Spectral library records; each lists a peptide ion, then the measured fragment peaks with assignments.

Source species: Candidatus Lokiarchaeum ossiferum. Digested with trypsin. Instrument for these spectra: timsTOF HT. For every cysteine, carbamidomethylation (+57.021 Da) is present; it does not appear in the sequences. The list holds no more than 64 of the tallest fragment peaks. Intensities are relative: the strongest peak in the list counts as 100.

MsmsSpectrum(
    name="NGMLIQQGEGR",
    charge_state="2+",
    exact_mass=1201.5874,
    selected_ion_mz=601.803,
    mz=np.array([217.136,232.136,245.080,286.086,302.151,303.111,320.141,330.146,371.177,385.152,388.201,394.707,398.182,399.166,414.144,416.195,418.201,426.225,427.233,450.747,492.246,501.278,501.291,512.254,516.273,527.235,528.253,529.277,544.784,546.264,549.770,561.289,570.280,575.767,578.295,584.280,584.785,592.798,640.302,656.303,656.320,657.292,657.328,674.304,674.322,675.306,675.339,752.371,753.373,770.378,785.381,785.392,787.406,797.379,797.396,816.408,883.471,900.493,905.407,972.465,1031.510,1031.528,1089.574,1099.540]),
    int=np.array([2,3,2,4,4,45,2,2,2,2,5,4,2,10,2,31,15,2,2,7,2,3,3,7,4,2,4,5,3,38,2,2,3,4,3,2,3,7,4,2,3,12,4,2,100,4,3,5,5,2,2,2,85,4,3,7,6,62,2,2,2,3,2,6]),
    annotation=["","y2","","b3-17","internal GML","b3","","","","","a4","","b4-18","b4-17","","b4","y4","","","y8^2","","","","b5-17","y9^2","","y5-18","b5","y10^2","y5","","","","","","","","parent-18^2","b6-17","y6-18","","y6-17","b6","","y6","","","","","y7-17","","b7","y7","","","","y8-17","y8","","","","y9","",""]
)
Est. probability: 0.99